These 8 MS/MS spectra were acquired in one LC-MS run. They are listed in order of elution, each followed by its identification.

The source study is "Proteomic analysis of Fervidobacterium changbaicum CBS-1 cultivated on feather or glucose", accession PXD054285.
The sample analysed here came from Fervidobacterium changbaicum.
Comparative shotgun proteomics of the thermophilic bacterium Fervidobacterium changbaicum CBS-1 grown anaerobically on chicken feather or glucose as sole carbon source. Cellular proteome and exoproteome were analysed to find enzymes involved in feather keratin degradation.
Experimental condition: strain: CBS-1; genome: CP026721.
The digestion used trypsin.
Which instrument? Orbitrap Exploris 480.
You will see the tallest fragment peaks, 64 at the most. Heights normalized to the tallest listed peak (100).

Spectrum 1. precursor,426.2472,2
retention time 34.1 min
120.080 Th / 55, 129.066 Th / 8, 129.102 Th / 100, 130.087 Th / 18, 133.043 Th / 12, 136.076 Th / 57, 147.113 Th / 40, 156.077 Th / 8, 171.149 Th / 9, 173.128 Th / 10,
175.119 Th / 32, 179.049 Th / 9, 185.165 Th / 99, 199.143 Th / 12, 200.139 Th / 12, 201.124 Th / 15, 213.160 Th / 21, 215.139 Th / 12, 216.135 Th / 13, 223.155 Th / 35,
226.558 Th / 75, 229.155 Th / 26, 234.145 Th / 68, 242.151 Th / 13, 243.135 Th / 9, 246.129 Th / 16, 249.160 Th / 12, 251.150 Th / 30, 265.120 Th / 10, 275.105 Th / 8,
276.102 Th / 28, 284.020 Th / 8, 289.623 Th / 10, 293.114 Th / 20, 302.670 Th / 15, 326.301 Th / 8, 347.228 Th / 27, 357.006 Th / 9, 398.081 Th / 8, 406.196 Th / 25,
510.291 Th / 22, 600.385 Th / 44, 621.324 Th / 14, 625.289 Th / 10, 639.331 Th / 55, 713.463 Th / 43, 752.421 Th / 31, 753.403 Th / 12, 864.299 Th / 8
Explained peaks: 147.113 = y1 +K, 234.145 = y2 +S, 347.228 = y3 +I, 510.291 = y4 +Y, 639.331 = y5 +E, 752.421 = y6 +I, 213.160 = b2 +VI, 129.102 = y1-H2O, 130.087 = y1-NH3, 216.135 = y2-H2O, 621.324 = y5-H2O, 185.165 = a2, 406.196 = internal-IEY, 136.076 = immonium Y
Proposed sequence: VIEYISK
Chance of being right: 0.99
Close rivals: nothing close

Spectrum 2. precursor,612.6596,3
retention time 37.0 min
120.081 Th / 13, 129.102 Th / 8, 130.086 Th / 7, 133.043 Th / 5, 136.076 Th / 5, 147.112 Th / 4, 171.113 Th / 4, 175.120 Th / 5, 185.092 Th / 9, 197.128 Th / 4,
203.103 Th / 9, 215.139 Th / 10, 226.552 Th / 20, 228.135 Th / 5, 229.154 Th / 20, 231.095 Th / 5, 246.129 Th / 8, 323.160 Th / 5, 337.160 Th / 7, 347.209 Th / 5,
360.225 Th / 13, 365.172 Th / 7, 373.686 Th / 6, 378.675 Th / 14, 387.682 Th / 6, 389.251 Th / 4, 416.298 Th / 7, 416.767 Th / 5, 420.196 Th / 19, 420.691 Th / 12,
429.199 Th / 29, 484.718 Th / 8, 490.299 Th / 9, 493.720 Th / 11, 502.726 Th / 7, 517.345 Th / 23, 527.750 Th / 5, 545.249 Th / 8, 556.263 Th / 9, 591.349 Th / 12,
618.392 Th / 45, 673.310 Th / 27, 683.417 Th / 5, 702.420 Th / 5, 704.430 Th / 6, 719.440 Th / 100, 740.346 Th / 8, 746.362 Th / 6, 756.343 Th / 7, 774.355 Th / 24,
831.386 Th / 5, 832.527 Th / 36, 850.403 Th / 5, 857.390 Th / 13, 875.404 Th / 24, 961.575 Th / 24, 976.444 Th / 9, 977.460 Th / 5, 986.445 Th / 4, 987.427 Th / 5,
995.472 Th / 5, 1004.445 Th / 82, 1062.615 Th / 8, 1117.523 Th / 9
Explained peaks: 147.112 = y1 +K, 416.298 = y3 +LR, 517.345 = y4 +T, 618.392 = y5 +T, 719.440 = y6 +T, 360.225 = y6++, 832.527 = y7 +I, 416.767 = y7++, 961.575 = y8 +E, 1062.615 = y9 +T, 545.249 = b4, 673.310 = b5 +Q, 337.160 = b5++, 774.355 = b6 +T, 387.682 = b6++, 875.404 = b7 +T, 1004.445 = b8 +E, 502.726 = b8++, 1117.523 = b9 +I, 129.102 = y1-H2O, 130.086 = y1-NH3, 702.420 = y6-NH3, 756.343 = b6-H2O, 378.675 = b6-H2O++, 857.390 = b7-H2O, 429.199 = b7-H2O++, 986.445 = b8-H2O, 987.427 = b8-NH3, 493.720 = b8-H2O++, 133.043 = a1, 246.129 = a2, 746.362 = a6, 976.444 = a8, 185.092 = internal-TT-H2O, 197.128 = internal-IT-H2O, 203.103 = internal-TT, 215.139 = internal-IT, 231.095 = internal-TE
Proposed sequence: C[+57.0215]LRDQTTEITTTLRK
Chance of being right: 0.99
Close rivals: nothing close

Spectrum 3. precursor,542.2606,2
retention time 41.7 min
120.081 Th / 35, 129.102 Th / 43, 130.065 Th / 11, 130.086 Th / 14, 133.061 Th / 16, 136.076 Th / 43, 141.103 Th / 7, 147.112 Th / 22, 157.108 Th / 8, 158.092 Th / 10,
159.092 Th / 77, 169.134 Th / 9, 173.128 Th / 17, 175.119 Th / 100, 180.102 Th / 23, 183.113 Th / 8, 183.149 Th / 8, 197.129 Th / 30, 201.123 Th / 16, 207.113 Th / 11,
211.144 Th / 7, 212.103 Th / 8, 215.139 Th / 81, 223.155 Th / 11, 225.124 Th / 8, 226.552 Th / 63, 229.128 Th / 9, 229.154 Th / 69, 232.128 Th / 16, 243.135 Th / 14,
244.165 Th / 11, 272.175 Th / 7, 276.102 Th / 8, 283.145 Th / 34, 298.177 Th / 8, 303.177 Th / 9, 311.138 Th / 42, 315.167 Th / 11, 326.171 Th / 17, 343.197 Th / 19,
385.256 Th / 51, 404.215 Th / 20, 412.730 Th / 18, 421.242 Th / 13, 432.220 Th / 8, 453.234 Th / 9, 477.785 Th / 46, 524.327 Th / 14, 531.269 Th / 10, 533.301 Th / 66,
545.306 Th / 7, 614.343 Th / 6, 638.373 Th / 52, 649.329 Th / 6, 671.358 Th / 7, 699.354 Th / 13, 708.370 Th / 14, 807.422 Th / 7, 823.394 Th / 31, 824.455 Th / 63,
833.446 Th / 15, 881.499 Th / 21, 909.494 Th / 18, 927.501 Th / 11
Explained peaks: 175.119 = y1 +R, 303.177 = y2 +Q, 432.220 = y3 +E, 545.306 = y4 +L, 708.370 = y5 +Y, 823.394 = y6 +D, 157.108 = y1-H2O, 158.092 = y1-NH3, 197.129 = b2-CH4SO, 136.076 = immonium Y
Proposed sequence: LM[+15.9949]DYLEQR
Chance of being right: 0.90
Close rivals: nothing close

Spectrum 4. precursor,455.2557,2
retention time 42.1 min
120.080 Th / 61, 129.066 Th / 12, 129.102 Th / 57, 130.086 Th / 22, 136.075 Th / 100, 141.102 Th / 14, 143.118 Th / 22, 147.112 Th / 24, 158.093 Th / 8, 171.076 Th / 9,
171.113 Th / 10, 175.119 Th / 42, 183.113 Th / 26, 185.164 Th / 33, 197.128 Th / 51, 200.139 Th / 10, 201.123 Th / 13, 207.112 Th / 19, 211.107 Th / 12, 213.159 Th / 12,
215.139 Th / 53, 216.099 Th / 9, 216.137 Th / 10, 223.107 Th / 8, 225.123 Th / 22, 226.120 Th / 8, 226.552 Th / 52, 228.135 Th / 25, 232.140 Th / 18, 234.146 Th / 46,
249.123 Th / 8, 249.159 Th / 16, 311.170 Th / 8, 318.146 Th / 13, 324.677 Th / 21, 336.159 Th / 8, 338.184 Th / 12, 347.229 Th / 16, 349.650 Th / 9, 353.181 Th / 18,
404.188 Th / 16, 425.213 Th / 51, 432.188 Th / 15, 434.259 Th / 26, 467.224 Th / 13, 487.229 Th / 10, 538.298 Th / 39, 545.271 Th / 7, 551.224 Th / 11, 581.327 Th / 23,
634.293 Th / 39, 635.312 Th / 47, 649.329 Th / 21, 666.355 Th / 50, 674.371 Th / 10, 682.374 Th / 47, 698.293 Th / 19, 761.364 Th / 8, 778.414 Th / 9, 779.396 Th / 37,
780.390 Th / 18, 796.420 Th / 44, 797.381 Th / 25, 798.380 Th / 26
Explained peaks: 147.112 = y1 +K, 234.146 = y2 +S, 347.229 = y3 +I, 434.259 = y4 +S, 581.327 = y5 +F, 682.374 = y6 +T, 796.420 = y7 +N, 228.135 = b2 +IN, 129.102 = y1-H2O, 130.086 = y1-NH3, 216.137 = y2-H2O, 778.414 = y7-H2O, 779.396 = y7-NH3, 211.107 = b2-NH3, 311.170 = b3-H2O, 545.271 = b5-H2O, 200.139 = a2, 120.080 = immonium F
Proposed sequence: INTFSISK
Chance of being right: 0.99
Close rivals: nothing close

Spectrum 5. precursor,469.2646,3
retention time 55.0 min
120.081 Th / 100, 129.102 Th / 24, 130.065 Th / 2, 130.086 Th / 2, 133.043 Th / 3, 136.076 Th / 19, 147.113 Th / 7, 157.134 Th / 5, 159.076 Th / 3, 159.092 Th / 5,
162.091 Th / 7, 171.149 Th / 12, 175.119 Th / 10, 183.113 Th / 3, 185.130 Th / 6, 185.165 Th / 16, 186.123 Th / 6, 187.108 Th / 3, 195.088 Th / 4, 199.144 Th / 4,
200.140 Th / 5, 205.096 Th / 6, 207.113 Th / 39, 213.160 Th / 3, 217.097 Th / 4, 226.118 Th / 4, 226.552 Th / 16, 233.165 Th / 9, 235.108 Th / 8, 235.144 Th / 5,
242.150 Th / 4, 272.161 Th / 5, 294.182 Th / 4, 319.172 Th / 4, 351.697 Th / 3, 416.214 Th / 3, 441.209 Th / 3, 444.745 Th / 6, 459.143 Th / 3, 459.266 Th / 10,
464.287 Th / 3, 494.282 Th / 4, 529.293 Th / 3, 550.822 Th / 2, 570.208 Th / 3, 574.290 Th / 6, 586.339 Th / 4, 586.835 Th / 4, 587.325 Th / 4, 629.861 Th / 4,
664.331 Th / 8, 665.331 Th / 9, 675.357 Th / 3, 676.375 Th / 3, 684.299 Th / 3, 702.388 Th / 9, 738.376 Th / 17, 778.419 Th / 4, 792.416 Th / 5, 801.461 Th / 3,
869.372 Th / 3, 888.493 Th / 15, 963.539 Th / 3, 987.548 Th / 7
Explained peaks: 175.119 = y1 +R, 459.266 = y4 +IGN, 574.290 = y5 +D, 702.388 = y6 +K, 351.697 = y6++, 801.461 = y7 +V, 888.493 = y8 +S, 444.745 = y8++, 987.548 = y9 +V, 494.282 = y9++, 550.822 = y10++ +I, 586.339 = y11++ +A, 629.861 = y12++ +S, 235.108 = b2 +FS, 217.097 = b2-H2O, 587.325 = b6-H2O, 207.113 = a2, 157.134 = internal-AI-CO, 159.076 = internal-SA, 185.130 = internal-AI, 185.165 = internal-IV-CO, 187.108 = internal-VS, 213.160 = internal-IV, 272.161 = internal-SAI, 120.081 = immonium F
Proposed sequence: FSAIVSVKDIGNR
Chance of being right: 0.99
Close rivals: nothing close

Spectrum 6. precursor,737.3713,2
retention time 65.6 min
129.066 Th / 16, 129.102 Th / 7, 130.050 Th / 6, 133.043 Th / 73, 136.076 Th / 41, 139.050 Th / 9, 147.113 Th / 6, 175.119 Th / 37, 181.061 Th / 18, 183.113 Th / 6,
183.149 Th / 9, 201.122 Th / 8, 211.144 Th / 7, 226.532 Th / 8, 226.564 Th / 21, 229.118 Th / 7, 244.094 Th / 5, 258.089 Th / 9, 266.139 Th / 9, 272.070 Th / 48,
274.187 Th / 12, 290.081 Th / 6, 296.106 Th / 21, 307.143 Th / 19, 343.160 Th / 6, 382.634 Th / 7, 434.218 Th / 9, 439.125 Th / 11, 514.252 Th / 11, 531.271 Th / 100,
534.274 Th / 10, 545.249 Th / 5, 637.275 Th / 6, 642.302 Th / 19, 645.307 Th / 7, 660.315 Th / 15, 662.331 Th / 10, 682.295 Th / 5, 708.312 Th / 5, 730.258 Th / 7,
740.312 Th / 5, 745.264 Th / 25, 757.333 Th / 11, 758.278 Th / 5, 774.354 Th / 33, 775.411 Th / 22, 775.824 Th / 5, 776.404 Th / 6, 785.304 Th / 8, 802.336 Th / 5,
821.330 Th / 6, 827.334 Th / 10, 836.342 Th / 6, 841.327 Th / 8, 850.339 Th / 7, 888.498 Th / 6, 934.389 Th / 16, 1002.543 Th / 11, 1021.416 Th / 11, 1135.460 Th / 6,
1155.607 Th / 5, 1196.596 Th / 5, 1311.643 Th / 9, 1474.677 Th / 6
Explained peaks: 147.113 = y1 +K, 307.143 = y2 +C[+57.0215], 534.274 = y4 +NI, 662.331 = y5 +Q, 775.411 = y6 +L, 888.498 = y7 +L, 1002.543 = y8 +N, 229.118 = b2 +LD, 343.160 = b3 +N, 129.102 = y1-H2O, 645.307 = y5-NH3, 682.295 = b6-NH3, 201.122 = a2, 133.043 = immonium C(cam)
Proposed sequence: LDNENLLQNIC[+57.0215]K
Chance of being right: 0.90
Close rivals: nothing close

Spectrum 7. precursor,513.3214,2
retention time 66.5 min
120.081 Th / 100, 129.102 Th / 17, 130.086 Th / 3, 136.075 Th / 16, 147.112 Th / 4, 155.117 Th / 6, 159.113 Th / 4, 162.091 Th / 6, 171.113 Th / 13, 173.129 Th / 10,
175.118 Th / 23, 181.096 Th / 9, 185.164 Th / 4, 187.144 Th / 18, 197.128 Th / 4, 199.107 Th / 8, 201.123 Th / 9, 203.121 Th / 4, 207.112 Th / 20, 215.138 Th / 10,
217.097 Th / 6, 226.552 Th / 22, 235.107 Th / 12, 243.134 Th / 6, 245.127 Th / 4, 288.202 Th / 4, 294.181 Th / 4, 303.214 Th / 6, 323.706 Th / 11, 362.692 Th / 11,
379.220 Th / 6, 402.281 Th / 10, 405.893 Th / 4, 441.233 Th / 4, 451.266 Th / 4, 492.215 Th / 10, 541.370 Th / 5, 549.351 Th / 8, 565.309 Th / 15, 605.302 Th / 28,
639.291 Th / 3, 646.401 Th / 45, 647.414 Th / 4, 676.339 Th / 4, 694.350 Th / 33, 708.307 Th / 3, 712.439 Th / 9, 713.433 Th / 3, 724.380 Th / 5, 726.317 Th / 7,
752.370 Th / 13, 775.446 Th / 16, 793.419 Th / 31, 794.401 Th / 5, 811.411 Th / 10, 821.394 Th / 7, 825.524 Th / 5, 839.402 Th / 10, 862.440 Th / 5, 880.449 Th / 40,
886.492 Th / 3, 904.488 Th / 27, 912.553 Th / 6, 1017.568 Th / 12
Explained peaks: 147.112 = y1 +K, 541.370 = y5, 712.439 = y7 +GN, 825.524 = y8 +L, 912.553 = y9 +S, 201.123 = b2 +LS, 129.102 = y1-H2O, 130.086 = y1-NH3, 565.309 = b6-NH3, 173.129 = a2
Proposed sequence: LSLGNPLIAK
Chance of being right: 0.90
Close rivals: nothing close

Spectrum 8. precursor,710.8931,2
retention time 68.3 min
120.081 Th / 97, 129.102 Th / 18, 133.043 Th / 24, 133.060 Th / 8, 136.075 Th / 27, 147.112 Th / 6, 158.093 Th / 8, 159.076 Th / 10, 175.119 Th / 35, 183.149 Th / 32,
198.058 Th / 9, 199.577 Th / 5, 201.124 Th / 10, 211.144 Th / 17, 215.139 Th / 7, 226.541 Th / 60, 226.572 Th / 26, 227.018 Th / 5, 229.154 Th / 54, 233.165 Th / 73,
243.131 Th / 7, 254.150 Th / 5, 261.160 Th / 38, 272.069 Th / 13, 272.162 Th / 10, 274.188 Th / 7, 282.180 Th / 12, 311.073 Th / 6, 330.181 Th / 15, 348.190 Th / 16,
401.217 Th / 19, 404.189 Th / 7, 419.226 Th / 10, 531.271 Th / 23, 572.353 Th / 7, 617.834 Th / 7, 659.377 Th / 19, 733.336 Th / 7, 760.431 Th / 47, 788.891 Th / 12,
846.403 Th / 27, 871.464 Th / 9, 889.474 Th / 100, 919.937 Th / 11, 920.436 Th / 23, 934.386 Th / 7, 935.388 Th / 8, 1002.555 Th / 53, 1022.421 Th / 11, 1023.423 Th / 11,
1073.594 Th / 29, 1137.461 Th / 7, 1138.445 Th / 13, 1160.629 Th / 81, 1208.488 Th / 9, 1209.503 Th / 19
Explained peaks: 175.119 = y1 +R, 274.188 = y2 +V, 572.353 = y5 +NAI, 659.377 = y6 +S, 760.431 = y7 +T, 889.474 = y8 +E, 1002.555 = y9 +I, 1073.594 = y10 +A, 1160.629 = y11 +S, 261.160 = b2 +FL, 348.190 = b3 +S, 419.226 = b4 +A, 158.093 = y1-NH3, 871.464 = y8-H2O, 330.181 = b3-H2O, 401.217 = b4-H2O, 233.165 = a2, 159.076 = internal-SA, 201.124 = internal-LS, 215.139 = internal-IE-CO, 243.131 = internal-IE, 254.150 = internal-LSA-H2O, 272.162 = internal-LSA, 120.081 = immonium F
Proposed sequence: FLSAIETSNAIVR
Chance of being right: 0.99
Close rivals: nothing close